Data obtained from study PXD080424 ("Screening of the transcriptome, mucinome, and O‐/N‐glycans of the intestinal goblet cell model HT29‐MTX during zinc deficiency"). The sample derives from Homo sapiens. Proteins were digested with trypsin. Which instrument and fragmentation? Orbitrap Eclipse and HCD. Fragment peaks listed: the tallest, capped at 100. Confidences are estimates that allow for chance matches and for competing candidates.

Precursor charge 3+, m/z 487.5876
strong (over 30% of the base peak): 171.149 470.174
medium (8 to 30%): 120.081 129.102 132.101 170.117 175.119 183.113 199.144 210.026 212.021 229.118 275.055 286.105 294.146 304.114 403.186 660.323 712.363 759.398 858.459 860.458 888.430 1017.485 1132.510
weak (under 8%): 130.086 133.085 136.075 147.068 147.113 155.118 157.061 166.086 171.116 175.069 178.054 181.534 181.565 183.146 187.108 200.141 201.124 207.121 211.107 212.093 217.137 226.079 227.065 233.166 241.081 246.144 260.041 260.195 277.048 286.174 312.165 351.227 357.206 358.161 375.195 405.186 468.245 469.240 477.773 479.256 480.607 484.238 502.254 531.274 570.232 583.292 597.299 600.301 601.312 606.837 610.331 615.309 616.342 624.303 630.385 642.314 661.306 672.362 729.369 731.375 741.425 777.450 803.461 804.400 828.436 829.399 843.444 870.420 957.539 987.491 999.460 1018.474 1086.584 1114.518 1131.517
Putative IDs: {"VVSSEVKEVEENI": 0.99}
PTMs: none; Theoretical neutral mass: 1459.7406 Da; Precursor mass error: +0.3 ppm; Explained intensity: 23%; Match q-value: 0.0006; Source protein: Keratin, type I cytoskeletal 20 (KRT20, P35900); Position in protein: 412-424; Organism: Homo sapiens; Measured neutral mass: 1459.741 Da; Order taken from the database: S4-E5, K7-E8
Explained peaks: 132.101 y1; 171.149 a2; 199.144 b2; 229.118 y2-NH3; 246.144 y2; 286.105 internal-SSE-H2O; 286.174 b3; 304.114 internal-SSE; 358.161 y3-NH3; 484.238 b5-H2O; 502.254 b5; 601.312 b6; 858.459 b8; 957.539 b9; 1086.584 b10